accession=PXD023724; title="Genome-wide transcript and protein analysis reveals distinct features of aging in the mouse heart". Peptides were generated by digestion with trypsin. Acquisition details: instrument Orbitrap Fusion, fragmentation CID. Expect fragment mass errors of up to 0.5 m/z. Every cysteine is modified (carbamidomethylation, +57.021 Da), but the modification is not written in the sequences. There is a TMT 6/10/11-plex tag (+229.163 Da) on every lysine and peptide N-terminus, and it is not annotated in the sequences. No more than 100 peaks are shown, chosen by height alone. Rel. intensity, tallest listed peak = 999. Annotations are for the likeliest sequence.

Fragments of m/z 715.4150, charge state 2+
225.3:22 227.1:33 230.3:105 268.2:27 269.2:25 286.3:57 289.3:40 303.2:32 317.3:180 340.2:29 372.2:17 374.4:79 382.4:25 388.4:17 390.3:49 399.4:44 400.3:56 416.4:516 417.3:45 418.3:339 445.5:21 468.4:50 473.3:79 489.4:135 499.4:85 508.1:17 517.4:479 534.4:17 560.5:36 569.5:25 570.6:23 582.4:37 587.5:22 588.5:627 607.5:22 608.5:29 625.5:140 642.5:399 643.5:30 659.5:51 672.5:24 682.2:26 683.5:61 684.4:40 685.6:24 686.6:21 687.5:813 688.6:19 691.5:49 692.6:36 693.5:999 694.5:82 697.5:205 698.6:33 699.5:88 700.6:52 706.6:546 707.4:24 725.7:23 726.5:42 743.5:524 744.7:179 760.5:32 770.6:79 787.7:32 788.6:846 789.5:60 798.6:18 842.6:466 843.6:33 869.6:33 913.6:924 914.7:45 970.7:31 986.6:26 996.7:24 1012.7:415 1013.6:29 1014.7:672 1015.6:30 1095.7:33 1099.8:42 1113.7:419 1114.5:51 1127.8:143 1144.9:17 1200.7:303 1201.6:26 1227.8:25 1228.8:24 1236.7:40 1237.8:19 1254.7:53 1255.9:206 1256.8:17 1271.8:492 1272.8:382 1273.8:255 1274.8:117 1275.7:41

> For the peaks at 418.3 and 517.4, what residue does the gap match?
Observed difference: 99.1. Matching residue: valine (V). Residue mass: 99.1.

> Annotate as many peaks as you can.
303.2 (y(2)); 416.4 (y(3)); 642.5 (y(5)); 743.5 (y(6)); 842.6 (y(7)); 913.6 (y(8)); 1012.7 (y(9)); 1113.7 (y(10)); 317.3 (b(1)); 418.3 (b(2)); 517.4 (b(3)); 588.5 (b(4)); 687.5 (b(5)); 788.6 (b(6)); 1014.7 (b(8)); 1127.8 (b(9)); 1255.9 (b(10)); 286.3 (y(2)-NH3); 399.4 (y(3)-NH3); 625.5 (y(5)-NH3); 726.5 (y(6)-NH3); 1095.7 (y(10)-H2O); 400.3 (b(2)-H2O); 499.4 (b(3)-H2O); 770.6 (b(6)-H2O); 996.7 (b(8)-H2O); 289.3 (a(1)); 390.3 (a(2)); 489.4 (a(3)); 560.5 (a(4)); 760.5 (a(6)); 986.6 (a(8)); 1227.8 (a(10)); 706.6 (precursor-H2O 2+); 417.3 (y(3) M+1); 643.5 (y(5) M+1); 688.6 (b(5) M+1); 744.7 (y(6) M+1); 789.5 (b(6) M+1); 843.6 (y(7) M+1); 914.7 (y(8) M+1); 1013.6 (y(9) M+1); 1015.6 (b(8) M+1); 1114.5 (y(10) M+1); 1256.8 (b(10) M+1)

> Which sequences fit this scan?
STVAVTPEIQR
Estimated probability: 99%
Close rivals: none close

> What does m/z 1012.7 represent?
The ion y(9) accounts for m/z 1012.7: the last 9 residues (VAVTPEIQR), charge 1+.

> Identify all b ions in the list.
b1, b2, b3, b4, b5, b6, b8, b9 and b10.